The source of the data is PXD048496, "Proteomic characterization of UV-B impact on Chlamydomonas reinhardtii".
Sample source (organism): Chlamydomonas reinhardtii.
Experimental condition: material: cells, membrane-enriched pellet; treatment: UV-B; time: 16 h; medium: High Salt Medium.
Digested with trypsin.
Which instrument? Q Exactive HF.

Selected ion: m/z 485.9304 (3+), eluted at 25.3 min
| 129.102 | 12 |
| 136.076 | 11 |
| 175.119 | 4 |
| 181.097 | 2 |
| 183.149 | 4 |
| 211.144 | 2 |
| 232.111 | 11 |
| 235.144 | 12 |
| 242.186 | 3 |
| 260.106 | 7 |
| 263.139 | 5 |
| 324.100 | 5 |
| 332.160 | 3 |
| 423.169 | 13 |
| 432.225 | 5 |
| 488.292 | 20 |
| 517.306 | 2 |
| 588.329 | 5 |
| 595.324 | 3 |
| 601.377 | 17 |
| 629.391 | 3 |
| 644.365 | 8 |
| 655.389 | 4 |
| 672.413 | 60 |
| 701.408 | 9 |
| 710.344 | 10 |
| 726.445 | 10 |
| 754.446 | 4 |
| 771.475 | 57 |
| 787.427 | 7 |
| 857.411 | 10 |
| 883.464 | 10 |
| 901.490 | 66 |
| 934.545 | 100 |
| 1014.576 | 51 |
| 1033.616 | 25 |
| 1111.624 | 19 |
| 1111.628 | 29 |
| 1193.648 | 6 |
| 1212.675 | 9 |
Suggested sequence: VYC(+57.02)VYVAIGQKR - high
Mods: carbamidomethylation on C3 | Chemical formula: C66H106N18O17S | Theoretical neutral mass: 1454.7704 Da | Error: -0.7 ppm | Bond coverage: 8 of 11 | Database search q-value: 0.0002 | From protein: ATP synthase subunit alpha (atpA, Q96550) | Species: Chlamydomonas reinhardtii | Neutral mass: 1454.769 Da
Marked peaks:
136.076 imm Y
175.119 y1
232.111 internal C(+57.02)V-28
235.144 a2
260.106 internal C(+57.02)V
263.139 b2
324.100 internal YC(+57.02)
423.169 b3
488.292 y4
517.306 y9^2
601.377 y5
655.389 y6-17
672.413 y6
771.475 y7
934.545 y8
1033.616 y9
1193.648 y10
Probably mixed in: LKTPLEALRPGMK [z=3] - b2 242.186, y4 432.225, y5 588.329, y6 701.408, y8 901.490, y9 1014.576, y10 1111.628, y11 1212.675